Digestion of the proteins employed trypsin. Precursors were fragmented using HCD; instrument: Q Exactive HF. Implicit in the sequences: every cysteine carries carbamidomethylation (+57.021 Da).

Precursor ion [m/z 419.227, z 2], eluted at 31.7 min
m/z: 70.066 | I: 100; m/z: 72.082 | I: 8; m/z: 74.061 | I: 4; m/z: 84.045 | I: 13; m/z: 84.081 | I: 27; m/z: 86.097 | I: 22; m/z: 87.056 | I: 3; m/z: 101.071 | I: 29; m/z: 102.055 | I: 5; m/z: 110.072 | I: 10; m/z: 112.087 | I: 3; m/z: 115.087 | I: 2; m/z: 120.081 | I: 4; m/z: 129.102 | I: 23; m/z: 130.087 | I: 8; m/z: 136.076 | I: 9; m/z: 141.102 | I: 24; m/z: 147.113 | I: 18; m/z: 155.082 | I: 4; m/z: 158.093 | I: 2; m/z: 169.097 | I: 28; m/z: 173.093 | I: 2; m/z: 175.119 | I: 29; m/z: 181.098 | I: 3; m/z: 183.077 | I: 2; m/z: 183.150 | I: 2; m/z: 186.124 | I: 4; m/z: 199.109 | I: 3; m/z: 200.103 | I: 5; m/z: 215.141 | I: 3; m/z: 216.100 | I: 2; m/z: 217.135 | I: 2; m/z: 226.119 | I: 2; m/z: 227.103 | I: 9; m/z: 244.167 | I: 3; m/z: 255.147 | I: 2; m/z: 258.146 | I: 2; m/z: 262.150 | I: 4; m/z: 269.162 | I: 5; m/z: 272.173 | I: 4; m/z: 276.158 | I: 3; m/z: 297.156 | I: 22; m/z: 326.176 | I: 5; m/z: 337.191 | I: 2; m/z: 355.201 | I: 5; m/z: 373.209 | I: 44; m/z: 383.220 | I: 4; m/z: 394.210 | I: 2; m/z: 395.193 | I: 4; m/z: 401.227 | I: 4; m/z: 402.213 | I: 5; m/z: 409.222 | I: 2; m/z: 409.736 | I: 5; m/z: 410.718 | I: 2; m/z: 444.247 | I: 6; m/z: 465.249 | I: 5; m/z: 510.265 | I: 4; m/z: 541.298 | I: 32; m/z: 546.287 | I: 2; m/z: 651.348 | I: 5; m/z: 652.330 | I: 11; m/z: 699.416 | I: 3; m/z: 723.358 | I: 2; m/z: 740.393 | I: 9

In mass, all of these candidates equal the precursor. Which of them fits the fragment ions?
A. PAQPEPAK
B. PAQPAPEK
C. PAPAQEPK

Best fit: B
b and y ions matched to peaks: 7 for A, 10 for B and 7 for C.

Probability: 0.99
Ion assignments:
70.066,Imm-P
373.209,y3
541.298,y5
101.071,Imm-Q
169.097,b2
84.081,Imm-K-NH3
141.102,a2
129.102,y1-H2O
297.156,b3
147.113,y1
84.045,Imm-E-H2O
652.330,y6-NH3
740.393,y7
227.103,int. PE
130.087,y1-NH3
444.247,y4
269.162,a3
355.201,y3-H2O
326.176,y6-H2O^2
465.249,b5
651.348,y6-H2O
200.103,int. AQ
102.055,Imm-E
395.193,int. PAPE
262.150,y5-H2O^2
199.109,int. PE-CO
276.158,y2
226.119,int. QP
410.718,prec-NH3^2
394.210,b4
258.146,y2-H2O